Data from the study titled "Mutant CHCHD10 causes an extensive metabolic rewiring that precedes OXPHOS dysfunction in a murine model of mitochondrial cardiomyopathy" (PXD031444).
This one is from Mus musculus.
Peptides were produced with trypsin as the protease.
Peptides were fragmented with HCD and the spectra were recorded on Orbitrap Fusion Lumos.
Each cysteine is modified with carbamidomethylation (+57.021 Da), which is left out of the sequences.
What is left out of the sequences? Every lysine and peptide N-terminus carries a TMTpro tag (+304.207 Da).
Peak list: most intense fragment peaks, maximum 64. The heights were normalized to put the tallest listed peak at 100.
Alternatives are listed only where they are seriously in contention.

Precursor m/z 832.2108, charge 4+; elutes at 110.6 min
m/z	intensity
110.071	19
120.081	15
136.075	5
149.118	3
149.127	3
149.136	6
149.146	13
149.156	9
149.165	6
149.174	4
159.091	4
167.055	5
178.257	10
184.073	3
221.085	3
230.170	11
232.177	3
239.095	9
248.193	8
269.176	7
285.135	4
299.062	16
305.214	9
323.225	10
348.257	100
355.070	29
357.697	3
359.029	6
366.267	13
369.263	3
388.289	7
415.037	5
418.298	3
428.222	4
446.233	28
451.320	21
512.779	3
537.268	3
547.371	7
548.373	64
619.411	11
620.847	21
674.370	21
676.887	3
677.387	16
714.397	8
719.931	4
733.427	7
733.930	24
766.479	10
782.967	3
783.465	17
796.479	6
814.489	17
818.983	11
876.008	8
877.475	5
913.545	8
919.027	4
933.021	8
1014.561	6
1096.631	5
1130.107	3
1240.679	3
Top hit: DKLCDLLVANNYFTHFFAPK [0.99]
Theoretical neutral mass: 3324.8151 Da | Mass error: -0.3 ppm | Cleavages seen: 13 of 19 | From protein: Inter-alpha-trypsin inhibitor heavy chain H1 (Itih1, Q61702) | Protein positions: 262-281 | Protein's organism: Mus musculus
Identified fragments: Imm-H 110.071, Imm-F 120.081, Imm-Y 136.075, cleaved tag 305.214, y1 451.320, y2 548.373, y3 619.411, b5^2 620.847, b6^2 677.387, b7^2 733.930, y4 766.479, b8^2 783.465, b9^2 818.983, b10^2 876.008, y5 913.545, b11^2 933.021, b12^2 1014.561, b14-NH3^2 1130.107, b5 1240.679